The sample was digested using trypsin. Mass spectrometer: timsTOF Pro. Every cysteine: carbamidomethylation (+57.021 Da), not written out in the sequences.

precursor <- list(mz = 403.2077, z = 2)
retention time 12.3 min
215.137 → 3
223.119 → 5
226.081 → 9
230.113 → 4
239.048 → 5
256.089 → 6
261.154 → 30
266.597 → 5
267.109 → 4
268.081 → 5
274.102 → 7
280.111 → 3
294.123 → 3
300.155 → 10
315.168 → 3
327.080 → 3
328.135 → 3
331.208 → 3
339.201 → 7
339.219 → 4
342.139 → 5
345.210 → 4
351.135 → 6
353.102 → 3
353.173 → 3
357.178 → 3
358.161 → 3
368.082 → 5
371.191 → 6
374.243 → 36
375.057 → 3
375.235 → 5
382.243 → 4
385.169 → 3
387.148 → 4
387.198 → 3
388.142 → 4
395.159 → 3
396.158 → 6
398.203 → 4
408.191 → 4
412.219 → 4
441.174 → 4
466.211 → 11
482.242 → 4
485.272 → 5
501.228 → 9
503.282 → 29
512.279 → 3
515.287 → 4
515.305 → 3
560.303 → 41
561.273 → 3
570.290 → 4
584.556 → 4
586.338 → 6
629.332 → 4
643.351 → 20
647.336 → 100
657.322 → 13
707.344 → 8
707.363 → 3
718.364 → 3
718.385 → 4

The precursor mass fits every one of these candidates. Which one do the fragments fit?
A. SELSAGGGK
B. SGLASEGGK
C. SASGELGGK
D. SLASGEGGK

C: SASGELGGK. Matched b and y ions by option: 2 for A, 2 for B, 6 for C and 2 for D.

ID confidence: 0.99
Peak identities: y3 at 261.154, y4 at 374.243, y5 at 503.282, y6 at 560.303, y7 at 647.336, y8 at 718.364, y5-H2O at 485.272, y7-H2O at 629.332, y7-H2O(2+) at 315.168, internal SGE at 274.102, internal GEL at 300.155, internal GELG at 357.178